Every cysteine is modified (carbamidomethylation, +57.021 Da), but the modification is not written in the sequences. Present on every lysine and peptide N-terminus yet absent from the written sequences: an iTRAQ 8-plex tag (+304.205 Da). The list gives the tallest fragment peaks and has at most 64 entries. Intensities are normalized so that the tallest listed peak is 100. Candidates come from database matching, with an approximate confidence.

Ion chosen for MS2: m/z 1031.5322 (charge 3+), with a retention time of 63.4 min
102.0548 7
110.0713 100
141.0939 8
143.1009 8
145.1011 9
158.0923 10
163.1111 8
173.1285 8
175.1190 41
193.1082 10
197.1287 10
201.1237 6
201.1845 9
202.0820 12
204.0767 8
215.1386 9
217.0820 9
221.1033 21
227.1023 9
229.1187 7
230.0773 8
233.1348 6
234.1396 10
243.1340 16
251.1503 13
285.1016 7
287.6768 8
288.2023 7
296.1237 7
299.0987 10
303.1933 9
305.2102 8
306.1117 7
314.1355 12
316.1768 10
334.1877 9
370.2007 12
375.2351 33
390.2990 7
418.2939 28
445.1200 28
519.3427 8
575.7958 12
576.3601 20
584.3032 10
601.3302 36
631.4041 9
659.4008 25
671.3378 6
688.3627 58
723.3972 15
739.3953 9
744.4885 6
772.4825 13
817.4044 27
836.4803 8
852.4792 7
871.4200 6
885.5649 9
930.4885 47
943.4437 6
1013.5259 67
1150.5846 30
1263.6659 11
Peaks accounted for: 175.1190 y1 | 288.2023 y2 | 375.2351 y3 | 601.3302 y5 | 688.3627 y6 | 817.4044 y7 | 930.4885 y8 | 943.4437 y16++ | 418.2939 b1 | 519.3427 b2 | 576.3601 b3 | 739.3953 b4 | 852.4792 b5 | 158.0923 y1-NH3 | 584.3032 y5-NH3 | 671.3378 y6-NH3 | 1013.5259 y9-CH4SO | 1150.5846 y10-CH4SO | 1263.6659 y11-CH4SO | 390.2990 a1 | 173.1285 internal-SL-CO | 201.1237 internal-SL | 202.0820 internal-NS | 215.1386 internal-LE-CO | 217.0820 internal-SE | 227.1023 internal-PE | 229.1187 internal-ID | 230.0773 internal-DN | 243.1340 internal-LE | 251.1503 internal-LH | 285.1016 internal-HM[+15.9949] | 296.1237 internal-ESP-H2O | 314.1355 internal-ESP | 102.0548 imm. E | 110.0713 imm. H | 305.2102 tag ion
Hits:
1. ITGM[+31.9898]LLEIDNSELLHM[+15.9949]LESPESLR	likely
2. ITGM[+31.9898]LLEIDNSELLH[+15.9949]MLESPESLR	unlikely
The fragments leave the site open.
Neutral mass: 3091.575 Da

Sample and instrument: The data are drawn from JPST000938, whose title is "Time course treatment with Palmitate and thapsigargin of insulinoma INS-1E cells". The material is from Rattus rattus. Conditions of this sample: material: INS-1E insulinoma cells; strain: INS-1E. The digestion used trypsin. Acquired on LTQ Orbitrap Velos with HCD.